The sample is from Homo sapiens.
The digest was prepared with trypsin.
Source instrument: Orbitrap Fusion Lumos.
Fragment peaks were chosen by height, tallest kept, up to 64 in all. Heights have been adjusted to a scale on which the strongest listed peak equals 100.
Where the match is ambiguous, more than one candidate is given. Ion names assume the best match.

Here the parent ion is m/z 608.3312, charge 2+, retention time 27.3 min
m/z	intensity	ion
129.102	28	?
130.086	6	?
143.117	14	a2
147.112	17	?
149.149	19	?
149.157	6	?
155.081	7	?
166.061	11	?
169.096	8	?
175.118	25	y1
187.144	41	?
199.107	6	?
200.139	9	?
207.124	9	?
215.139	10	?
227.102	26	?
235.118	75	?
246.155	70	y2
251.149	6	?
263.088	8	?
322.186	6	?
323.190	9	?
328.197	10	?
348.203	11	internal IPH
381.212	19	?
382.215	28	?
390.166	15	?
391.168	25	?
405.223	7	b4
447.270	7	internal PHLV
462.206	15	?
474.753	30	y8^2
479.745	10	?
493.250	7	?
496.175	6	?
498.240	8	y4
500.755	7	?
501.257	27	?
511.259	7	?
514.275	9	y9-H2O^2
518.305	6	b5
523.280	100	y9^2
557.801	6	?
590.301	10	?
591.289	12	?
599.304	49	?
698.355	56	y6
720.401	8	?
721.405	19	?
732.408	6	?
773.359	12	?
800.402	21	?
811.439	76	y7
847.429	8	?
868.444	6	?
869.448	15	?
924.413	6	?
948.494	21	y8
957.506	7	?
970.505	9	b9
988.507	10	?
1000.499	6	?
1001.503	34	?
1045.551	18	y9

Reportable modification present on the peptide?
No, none to report.

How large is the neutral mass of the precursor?
The value is 1214.648 Da, the product of (m/z − 1.00728) and 2.

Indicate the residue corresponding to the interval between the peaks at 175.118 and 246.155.
They sit 71.037 apart, and that matches alanine (A) (residue mass 71.037).

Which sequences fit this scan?
GIPHLVTHDAR
Assignment confidence: 99%
Other contenders: none found